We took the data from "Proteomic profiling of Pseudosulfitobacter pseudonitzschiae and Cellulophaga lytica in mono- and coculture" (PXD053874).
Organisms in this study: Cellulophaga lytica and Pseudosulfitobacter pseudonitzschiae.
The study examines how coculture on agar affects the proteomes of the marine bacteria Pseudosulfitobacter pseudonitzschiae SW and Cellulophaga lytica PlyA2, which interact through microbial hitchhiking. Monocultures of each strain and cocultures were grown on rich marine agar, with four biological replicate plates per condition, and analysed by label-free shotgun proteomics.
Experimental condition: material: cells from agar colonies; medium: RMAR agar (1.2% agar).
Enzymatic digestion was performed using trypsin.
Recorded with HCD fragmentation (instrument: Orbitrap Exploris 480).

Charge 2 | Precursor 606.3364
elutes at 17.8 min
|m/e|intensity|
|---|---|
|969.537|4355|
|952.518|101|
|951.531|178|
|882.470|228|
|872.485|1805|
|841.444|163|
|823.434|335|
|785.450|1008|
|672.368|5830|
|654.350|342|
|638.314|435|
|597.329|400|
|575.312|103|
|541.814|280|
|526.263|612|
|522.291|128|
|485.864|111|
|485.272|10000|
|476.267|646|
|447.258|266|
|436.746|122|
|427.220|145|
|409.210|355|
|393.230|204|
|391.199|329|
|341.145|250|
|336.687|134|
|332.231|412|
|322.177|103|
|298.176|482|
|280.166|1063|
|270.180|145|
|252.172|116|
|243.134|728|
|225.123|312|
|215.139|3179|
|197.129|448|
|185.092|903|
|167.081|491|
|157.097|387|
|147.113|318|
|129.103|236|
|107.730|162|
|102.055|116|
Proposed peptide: ELPSLPQDGKK
ID confidence: 0.99
Lower-ranked matches: none found
Mods: none
Precursor mass error: +2.1 ppm
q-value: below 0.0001
Taxon: Cellulophaga lytica
Precursor neutral mass: 1210.658 Da
Peak assignments: 102.055 [a1] | 129.103 [y1-H2O] | 147.113 [y1] | 157.097 [int PS-CO] | 167.081 [int PS-H2O] | 185.092 [int PS] | 215.139 [a2] | 225.123 [b2-H2O] | 243.134 [b2] | 280.166 [int LPS-H2O] | 298.176 [int LPS] | 322.177 [b3-H2O] | 332.231 [y3] | 336.687 [y6²⁺] | 341.145 [int PQD] | 393.230 [y7²⁺] | 409.210 [b4-H2O] | 427.220 [b4] | 436.746 [y8²⁺] | 447.258 [y4] | 476.267 [y9-H2O²⁺] | 485.272 [y9²⁺] | 522.291 [b5-H2O] | 526.263 [int PQDGK] | 541.814 [y10²⁺] | 575.312 [y5] | 597.329 [precursor-H2O²⁺] | 638.314 [int PSLPQD] | 654.350 [y6-H2O] | 672.368 [y6] | 785.450 [y7] | 872.485 [y8] | 951.531 [y9-H2O] | 952.518 [y9-NH3] | 969.537 [y9]